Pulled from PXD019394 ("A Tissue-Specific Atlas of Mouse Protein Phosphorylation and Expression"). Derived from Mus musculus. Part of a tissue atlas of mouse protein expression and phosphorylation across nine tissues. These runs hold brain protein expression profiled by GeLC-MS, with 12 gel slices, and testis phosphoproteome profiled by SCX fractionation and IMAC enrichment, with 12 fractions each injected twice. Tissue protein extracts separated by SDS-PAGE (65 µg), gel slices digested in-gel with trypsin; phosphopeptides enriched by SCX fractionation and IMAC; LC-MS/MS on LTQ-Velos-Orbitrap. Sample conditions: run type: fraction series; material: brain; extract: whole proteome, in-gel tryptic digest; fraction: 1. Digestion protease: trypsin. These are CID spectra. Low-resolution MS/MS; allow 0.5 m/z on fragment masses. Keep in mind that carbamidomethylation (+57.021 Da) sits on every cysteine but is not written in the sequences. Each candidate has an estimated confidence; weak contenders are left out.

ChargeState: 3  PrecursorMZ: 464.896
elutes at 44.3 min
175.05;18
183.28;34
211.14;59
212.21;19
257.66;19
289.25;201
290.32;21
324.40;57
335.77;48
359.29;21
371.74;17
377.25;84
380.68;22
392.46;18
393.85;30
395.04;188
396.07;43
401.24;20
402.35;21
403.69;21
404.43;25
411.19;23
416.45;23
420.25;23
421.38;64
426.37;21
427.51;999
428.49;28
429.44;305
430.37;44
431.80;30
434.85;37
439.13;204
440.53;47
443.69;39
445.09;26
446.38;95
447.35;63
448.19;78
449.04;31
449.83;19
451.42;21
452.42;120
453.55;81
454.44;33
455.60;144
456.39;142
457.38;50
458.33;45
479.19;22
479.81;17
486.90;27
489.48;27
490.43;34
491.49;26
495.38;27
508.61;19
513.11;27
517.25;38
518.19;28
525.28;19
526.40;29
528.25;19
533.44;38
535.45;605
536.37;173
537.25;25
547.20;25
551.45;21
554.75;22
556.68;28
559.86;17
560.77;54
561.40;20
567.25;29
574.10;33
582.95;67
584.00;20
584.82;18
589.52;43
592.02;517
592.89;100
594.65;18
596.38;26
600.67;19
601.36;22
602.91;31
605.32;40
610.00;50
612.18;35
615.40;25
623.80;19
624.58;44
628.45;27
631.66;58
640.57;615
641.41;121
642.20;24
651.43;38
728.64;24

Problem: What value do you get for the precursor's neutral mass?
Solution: A neutral mass of 1391.666 Da follows from (m/z − 1.00728) × 3.

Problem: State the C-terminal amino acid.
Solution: Arginine, symbol R.

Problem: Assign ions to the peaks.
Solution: 377.25 -> y(3) | 605.32 -> y(5) | 429.44 -> y(7)++ | 535.45 -> y(9)++ | 592.02 -> y(10)++ | 640.57 -> y(11)++ | 427.51 -> y(11)+++ | 421.38 -> b(4) | 651.43 -> b(6) | 452.42 -> b(8)++ | 395.04 -> b(7)++ or y(10)+++

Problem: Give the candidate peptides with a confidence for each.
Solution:
  LPLPDDHDLSDR, probability 99%

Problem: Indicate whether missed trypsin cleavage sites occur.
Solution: No missed sites.

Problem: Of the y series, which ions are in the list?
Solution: y3, y5, y7, y9, y10 and y11.